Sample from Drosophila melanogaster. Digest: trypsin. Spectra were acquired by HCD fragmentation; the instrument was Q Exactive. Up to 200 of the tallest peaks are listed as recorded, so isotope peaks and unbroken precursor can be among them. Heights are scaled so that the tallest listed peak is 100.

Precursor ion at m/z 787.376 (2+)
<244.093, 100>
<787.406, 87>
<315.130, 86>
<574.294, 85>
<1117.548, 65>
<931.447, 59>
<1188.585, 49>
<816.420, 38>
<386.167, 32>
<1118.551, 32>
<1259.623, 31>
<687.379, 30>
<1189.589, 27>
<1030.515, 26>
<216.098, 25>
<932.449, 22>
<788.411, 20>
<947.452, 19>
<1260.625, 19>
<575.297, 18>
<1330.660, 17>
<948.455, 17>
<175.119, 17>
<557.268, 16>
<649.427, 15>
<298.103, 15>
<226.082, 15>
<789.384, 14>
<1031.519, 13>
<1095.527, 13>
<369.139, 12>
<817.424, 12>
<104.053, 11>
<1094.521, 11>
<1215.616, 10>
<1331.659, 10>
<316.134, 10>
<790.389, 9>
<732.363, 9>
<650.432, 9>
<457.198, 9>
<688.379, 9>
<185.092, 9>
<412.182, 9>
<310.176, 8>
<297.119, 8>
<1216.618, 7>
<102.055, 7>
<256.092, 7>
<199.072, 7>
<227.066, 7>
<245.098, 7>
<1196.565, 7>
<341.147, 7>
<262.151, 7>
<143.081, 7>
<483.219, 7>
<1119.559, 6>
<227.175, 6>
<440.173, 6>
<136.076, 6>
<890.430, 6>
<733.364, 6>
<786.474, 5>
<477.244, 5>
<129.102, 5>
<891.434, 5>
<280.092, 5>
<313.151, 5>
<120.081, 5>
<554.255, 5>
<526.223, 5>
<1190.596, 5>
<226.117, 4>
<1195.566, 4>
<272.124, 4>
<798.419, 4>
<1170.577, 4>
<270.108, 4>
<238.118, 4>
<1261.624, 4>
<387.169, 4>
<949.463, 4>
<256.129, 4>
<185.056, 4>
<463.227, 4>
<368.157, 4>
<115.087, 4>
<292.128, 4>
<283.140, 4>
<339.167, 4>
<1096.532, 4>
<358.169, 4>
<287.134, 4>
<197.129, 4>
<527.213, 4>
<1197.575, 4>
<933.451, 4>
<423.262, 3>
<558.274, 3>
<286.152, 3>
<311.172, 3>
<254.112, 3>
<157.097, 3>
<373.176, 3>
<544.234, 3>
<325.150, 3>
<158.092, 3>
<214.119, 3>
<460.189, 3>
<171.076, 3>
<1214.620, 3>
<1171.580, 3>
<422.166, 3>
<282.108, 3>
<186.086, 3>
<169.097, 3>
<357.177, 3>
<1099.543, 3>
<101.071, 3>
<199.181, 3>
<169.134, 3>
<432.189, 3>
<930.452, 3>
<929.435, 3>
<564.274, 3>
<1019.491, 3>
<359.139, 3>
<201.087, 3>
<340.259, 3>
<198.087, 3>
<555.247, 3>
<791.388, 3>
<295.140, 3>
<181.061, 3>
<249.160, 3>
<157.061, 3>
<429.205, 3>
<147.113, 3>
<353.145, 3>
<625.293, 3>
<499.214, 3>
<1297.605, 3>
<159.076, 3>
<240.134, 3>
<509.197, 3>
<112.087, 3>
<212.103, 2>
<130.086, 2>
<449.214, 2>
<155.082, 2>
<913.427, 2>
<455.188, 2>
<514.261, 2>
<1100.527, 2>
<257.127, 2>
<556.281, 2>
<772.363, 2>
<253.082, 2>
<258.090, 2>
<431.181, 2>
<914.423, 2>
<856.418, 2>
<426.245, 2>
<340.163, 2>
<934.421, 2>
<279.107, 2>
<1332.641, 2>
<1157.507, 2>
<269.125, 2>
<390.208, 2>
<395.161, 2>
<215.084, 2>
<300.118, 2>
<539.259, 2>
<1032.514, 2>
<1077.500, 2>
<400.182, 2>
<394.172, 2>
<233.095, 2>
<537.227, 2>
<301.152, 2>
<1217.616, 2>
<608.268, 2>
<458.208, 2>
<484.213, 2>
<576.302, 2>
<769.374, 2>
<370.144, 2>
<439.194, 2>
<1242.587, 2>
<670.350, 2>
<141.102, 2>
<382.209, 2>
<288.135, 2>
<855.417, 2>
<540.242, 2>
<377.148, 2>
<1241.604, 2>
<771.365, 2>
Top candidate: NEAAASVDELPSQSR, 0.99
Modifications: none
Chemical formula: C63H104N20O27
Theoretical neutral mass: 1572.7380 Da
Backbone bonds with an ion: 13 of 14
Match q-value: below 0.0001
Observed mass: 1572.737 Da
Order taken from the database: N1-E2
What each peak is: 101.071 = imm(Q), 102.055 = imm(E), 112.087 = imm(R-NH3), 115.087 = internal AA-CO, 143.081 = internal AA, 157.097 = internal PS-CO, 158.092 = y1-NH3, 159.076 = internal AS, 175.119 = y1, 185.092 = internal PS, 201.087 = internal EA, 214.119 = internal AAA, 216.098 = a2, 226.082 = b2-H2O, 227.066 = b2-NH3, 244.093 = b2, 245.098 = b2 13C, 254.112 = internal EAA-H2O, 262.151 = y2, 272.124 = internal EAA, 287.134 = a3, 295.140 = internal PSQ-H2O, 297.119 = b3-H2O, 298.103 = b3-NH3, 301.152 = internal AAAS, 313.151 = internal PSQ, 315.130 = b3, 316.134 = b3 13C, 358.169 = a4, 368.157 = b4-H2O, 369.139 = b4-NH3, 370.144 = b4-NH3 13C, 386.167 = b4, 387.169 = b4 13C, 390.208 = y3, 400.182 = internal PSQS, 439.194 = b5-H2O, 440.173 = b5-NH3, 477.244 = y4, 526.223 = b6-H2O, 527.213 = b6-NH3, 544.234 = b6, 556.281 = y5-H2O, 557.268 = y5-NH3, 558.274 = y5-NH3 13C, 574.294 = y5, 575.297 = y5 13C, 576.302 = y5 13C2, 625.293 = b7-H2O, 670.350 = y6-NH3, 687.379 = y6, 688.379 = y6 13C, 816.420 = y7, 817.424 = y7 13C, 931.447 = y8, 932.449 = y8 13C, 933.451 = y8 13C2, 1030.515 = y9, 1031.519 = y9 13C, 1032.514 = y9 13C2, 1099.543 = y10-H2O, 1100.527 = y10-NH3, 1117.548 = y10, 1118.551 = y10 13C, 1119.559 = y10 13C2, 1170.577 = y11-H2O, 1171.580 = y11-H2O 13C, 1188.585 = y11, 1189.589 = y11 13C, 1190.596 = y11 13C2, 1241.604 = y12-H2O, 1242.587 = y12-NH3, 1259.623 = y12, 1260.625 = y12 13C, 1261.624 = y12 13C2, 1330.660 = y13, 1331.659 = y13 13C